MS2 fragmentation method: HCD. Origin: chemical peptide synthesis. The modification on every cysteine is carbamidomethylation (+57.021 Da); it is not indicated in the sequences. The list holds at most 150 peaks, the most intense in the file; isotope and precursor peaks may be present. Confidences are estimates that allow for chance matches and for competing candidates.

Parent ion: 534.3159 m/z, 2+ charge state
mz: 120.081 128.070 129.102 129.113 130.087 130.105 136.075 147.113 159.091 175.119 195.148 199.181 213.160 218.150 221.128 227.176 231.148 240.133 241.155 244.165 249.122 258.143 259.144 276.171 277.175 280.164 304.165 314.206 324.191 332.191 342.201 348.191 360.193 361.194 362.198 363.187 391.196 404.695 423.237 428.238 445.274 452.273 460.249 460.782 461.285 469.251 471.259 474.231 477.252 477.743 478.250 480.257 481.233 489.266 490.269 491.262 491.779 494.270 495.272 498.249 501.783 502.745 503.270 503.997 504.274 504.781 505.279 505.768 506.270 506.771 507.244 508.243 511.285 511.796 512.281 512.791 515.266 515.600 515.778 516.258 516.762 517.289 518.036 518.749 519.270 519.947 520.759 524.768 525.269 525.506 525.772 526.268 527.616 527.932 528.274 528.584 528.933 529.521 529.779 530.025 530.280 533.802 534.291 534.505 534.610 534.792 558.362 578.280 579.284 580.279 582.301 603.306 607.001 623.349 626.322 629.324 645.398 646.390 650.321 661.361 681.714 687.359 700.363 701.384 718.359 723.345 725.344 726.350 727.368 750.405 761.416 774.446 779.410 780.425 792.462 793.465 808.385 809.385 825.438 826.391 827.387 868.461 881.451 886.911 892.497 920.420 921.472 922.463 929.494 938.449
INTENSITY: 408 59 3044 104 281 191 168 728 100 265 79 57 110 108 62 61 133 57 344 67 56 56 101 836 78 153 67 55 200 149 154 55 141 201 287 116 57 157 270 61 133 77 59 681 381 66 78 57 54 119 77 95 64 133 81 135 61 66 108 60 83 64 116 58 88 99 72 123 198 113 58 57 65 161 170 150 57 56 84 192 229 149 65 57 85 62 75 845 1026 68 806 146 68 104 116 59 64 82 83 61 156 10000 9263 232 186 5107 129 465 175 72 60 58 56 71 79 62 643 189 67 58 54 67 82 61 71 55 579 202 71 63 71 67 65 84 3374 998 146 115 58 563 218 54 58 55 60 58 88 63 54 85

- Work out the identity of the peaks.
  - 792.46: y7
- 129.10: y1-18
- 793.47: y7+i
- 276.17: b2
- 147.11: y1
- 460.78: y8^2
- 645.40: y6
- 120.08: imm. F
- 461.29: y8^2+i
- 130.09: y1-17
- 423.24: b3
- 130.11: y1-18+i
- 332.19: y3
- 445.27: y4
- 558.36: y5
- 218.15: y2
- 259.14: b2-17
- 277.18: b2+i
- 452.27: y8-17^2
- 774.45: y7-18
- 348.19: internal FSL
- 314.21: internal SLL

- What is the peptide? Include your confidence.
  #1 FKFSLLNAK, probability 0.99

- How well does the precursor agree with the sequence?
  The error is -0.3 ppm, given a calculated m/z of 534.3160.

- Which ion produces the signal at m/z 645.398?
  m/z 645.398: y6, the last 6 residues (SLLNAK), charge 1+.

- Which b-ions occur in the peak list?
  b2 and b3.

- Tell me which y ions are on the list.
  y1, y2, y3, y4, y5, y6, y7 and y8.